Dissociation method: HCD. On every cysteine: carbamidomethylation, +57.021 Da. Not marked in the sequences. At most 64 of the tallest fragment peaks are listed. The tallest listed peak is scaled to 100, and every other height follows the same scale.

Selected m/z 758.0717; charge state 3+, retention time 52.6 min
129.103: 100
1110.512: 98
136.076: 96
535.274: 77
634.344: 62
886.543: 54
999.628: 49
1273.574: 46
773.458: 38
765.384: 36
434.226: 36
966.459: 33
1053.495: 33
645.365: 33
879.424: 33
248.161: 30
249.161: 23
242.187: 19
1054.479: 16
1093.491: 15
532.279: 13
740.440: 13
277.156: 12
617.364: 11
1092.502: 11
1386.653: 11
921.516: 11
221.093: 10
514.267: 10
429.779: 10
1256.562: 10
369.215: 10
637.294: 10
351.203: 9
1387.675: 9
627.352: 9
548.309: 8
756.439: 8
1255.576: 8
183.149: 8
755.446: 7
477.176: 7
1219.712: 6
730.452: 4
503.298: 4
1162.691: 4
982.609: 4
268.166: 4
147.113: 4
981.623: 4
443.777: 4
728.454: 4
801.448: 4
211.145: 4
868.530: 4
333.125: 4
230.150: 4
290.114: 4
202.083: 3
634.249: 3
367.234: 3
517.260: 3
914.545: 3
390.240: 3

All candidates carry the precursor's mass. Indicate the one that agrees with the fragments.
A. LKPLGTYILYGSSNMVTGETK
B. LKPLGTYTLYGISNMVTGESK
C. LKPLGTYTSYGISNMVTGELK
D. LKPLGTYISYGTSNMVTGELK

The answer is A. Matching b and y ions: 20 for A, 3 for B, 3 for C and 6 for D.

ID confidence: 0.99
Assigned peaks: 129.103 y(1)-18 | 136.076 imm. Y | 147.113 y(1) | 183.149 internal PL-28 | 202.083 internal SN | 211.145 internal PL | 221.093 internal YG | 230.150 y(2)-18 | 242.187 b(2) | 248.161 y(2) | 249.161 internal YI-28 | 268.166 internal PLG | 277.156 internal YI | 333.125 internal SNM | 369.215 internal PLGT | 390.240 internal YIL | 434.226 y(4) | 443.777 b(8)^2 | 517.260 y(5)-18 | 532.279 internal PLGTY | 535.274 y(5) | 634.344 y(6) | 637.294 y(12)^2 | 645.365 b(12)-17^2 | 755.446 b(7)-18 | 765.384 y(7) | 773.458 b(7) | 868.530 b(8)-18 | 879.424 y(8) | 886.543 b(8) | 966.459 y(9) | 981.623 b(9)-18 | 982.609 b(9)-17 | 999.628 b(9) | 1053.495 y(10) | 1092.502 y(11)-18 | 1093.491 y(11)-17 | 1110.512 y(11) | 1162.691 b(10) | 1219.712 b(11) | 1255.576 y(12)-18 | 1256.562 y(12)-17 | 1273.574 y(12) | 1386.653 y(13)